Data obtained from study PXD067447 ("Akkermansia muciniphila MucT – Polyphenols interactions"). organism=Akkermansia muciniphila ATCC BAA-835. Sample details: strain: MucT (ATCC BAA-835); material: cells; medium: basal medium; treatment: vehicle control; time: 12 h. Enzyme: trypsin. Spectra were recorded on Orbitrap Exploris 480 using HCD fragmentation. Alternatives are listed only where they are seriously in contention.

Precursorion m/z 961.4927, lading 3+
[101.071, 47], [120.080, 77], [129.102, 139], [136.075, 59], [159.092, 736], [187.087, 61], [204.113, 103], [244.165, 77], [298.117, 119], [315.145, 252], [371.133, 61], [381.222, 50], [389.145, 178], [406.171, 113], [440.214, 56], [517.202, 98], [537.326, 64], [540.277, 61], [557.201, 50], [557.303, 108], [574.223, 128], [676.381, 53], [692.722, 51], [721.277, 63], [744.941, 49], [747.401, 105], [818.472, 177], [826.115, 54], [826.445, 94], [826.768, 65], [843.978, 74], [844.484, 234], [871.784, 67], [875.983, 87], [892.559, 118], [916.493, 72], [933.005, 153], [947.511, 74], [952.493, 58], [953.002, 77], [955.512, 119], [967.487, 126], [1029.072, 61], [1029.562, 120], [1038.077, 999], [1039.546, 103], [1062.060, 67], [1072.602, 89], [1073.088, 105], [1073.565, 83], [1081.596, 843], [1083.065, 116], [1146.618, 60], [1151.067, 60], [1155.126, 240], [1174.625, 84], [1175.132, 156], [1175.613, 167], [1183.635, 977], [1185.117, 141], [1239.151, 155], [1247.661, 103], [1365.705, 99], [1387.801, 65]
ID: SDWQGFSPLNDFTGPLLDNLKRHPK
Confidence in the match: very high
Monoisotopic mass: 2881.4511 Da
Share of listed intensity explained: 69%
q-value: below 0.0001
Measured neutral mass: 2881.456 Da
Residues the ladder does not order: S1-W3, P8-L9, G14-D18, N19-K21, P24-K25
Peaks accounted for:
1038.077: y18^2
1183.635: y21^2
1081.596: y19^2
159.092: W immonium
315.145: internal WQ
1155.126: y20^2
389.145: b3
818.472: y14^2
1175.132: y21-NH3^2
1239.151: y22-NH3^2
933.005: y16^2
129.102: y1-H2O
574.223: b5
1029.562: y18-NH3^2
892.559: y7
1073.088: y19-NH3^2
1247.661: y22^2
517.202: b4
875.983: y15^2
1174.625: y21-H2O^2
120.080: F immonium
244.165: y2
1387.801: y12
537.326: y4
371.133: b3-H2O
1029.072: y18-H2O^2
1146.618: y20-NH3^2
440.214: internal PLND
381.222: y3
557.201: b5-NH3
744.941: y13^2
101.071: Q immonium